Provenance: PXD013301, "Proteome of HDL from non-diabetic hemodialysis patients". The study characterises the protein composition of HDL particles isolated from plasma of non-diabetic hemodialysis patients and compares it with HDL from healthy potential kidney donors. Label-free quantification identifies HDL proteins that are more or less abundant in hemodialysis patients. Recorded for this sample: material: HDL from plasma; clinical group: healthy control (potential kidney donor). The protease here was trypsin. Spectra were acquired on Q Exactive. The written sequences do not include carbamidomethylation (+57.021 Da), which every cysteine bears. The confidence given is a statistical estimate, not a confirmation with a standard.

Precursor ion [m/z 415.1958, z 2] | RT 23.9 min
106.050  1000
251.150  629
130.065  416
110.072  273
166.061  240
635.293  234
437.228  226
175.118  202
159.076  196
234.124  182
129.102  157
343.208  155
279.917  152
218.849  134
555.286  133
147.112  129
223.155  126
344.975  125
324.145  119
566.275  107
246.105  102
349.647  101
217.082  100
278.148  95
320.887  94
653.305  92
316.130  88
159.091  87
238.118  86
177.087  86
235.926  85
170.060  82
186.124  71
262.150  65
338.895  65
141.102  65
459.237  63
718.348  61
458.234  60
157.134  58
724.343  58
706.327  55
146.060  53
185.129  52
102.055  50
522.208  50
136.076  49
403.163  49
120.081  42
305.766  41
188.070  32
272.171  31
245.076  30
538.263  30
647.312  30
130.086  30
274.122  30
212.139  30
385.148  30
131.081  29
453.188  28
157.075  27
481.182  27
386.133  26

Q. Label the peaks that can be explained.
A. 102.055 is imm. E | 106.050 is y1 | 110.072 is imm. H | 159.076 is y2-H2O | 159.091 is imm. W | 177.087 is y2 | 217.082 is internal ES | 223.155 is a2 | 246.105 is y3-H2O | 251.150 is b2 | 316.130 is internal WE | 324.145 is internal HW | 349.647 is y6-H2O++ | 403.163 is internal WES | 437.228 is b3 | 453.188 is internal HWE | 566.275 is b4 | 635.293 is b5-H2O | 653.305 is b5 | 706.327 is b6-H2O | 724.343 is b6

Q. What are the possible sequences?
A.
* IHWESAS: 0.95

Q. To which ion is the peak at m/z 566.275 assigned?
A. Peak at m/z 566.275, assigned b4: the first 4 residues (IHWE), charge 1+.

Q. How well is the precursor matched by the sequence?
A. By calculation the m/z is 415.1956, which means an error of +0.5 ppm.

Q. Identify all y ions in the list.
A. y1 and y2.

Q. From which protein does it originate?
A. Complement C3 (C3, P01024), residues 1311 to 1317.